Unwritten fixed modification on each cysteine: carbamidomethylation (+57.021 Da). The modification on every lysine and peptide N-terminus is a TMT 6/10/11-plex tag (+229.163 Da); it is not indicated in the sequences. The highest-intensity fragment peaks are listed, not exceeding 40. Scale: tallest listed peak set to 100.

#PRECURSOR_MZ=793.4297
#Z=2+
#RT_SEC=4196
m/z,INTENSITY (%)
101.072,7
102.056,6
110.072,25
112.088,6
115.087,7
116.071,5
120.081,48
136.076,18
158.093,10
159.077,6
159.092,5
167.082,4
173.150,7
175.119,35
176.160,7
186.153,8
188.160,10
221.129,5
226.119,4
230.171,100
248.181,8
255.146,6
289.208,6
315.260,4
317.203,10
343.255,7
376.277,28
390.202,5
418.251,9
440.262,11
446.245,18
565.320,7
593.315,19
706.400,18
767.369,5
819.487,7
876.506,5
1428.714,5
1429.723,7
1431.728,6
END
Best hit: SEFLLGTFTGER
Estimated probability: 99%
Also possible: none
Modified residues: only the fixed ones
Formula: C69[13C]4H113N16[15N]O22
Share of listed intensity explained: 61%
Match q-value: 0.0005
From protein: Collagen alpha-6(VI) chain (Col6a6, Q8C6K9)
Measured neutral mass: 1584.845 Da
Order not shown by the fragments: T7-E11
Fragment assignments: immonium E = 102.056, immonium R-NH3 = 112.088, immonium F = 120.081, y1-NH3 = 158.093, y1 = 175.119, cleaved tag = 230.171, a1 = 289.208, b1 = 317.203, int(EFL) = 390.202, a2 = 418.251, b2 = 446.245, a3 = 565.320, b3 = 593.315, b4 = 706.400, y7 = 767.369, b5 = 819.487, b6 = 876.506

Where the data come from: The specimen is from Mus musculus. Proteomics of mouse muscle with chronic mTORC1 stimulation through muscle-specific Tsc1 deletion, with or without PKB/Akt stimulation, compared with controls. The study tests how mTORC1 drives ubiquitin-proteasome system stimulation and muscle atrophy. Experimental condition: material: skeletal muscle. The peptides result from digestion with trypsin. MS used: Q Exactive HF.